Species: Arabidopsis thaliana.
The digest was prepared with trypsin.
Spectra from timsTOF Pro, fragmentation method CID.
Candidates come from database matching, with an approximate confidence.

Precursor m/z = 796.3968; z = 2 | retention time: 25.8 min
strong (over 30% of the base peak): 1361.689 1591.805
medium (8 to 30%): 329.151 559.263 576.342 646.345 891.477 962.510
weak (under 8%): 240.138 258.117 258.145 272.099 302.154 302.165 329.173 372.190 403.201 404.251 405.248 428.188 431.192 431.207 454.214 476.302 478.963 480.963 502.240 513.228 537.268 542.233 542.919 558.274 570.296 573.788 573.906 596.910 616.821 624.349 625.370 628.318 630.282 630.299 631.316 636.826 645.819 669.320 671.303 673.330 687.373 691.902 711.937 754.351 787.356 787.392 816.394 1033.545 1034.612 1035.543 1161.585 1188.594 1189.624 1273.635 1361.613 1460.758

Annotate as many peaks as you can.
y3 +KEK 404.251, y5 +TA 576.342, y7 +WE 891.477, y8 +A 962.510, y9 +A 1033.545, y10 +Q 1161.585, y11(2+) +E 645.819, y12 +A 1361.689, y13 +V 1460.758, b3 +MVA 302.154, b4 +E 431.192, b5 +Q 559.263, b6 +A 630.299, y2-18 258.145, y6-18 687.373, y11-17 1273.635, y11-18(2+) 636.826, b5-17 542.233, p-18(2+) 787.392, p 1591.805, internal-AEQ 329.151

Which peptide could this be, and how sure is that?
MVAEQAAWETAKEK
Reliability: 99%

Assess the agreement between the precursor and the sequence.
Computed m/z 796.3929, giving +4.9 ppm error.

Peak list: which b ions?
b3, b4, b5 and b6.

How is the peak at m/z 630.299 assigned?
What appears at m/z 630.299 is b6, namely the first 6 residues (MVAEQA), charge 1+.

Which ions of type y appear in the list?
y3, y5, y7, y8, y9, y10, y11, y12 and y13.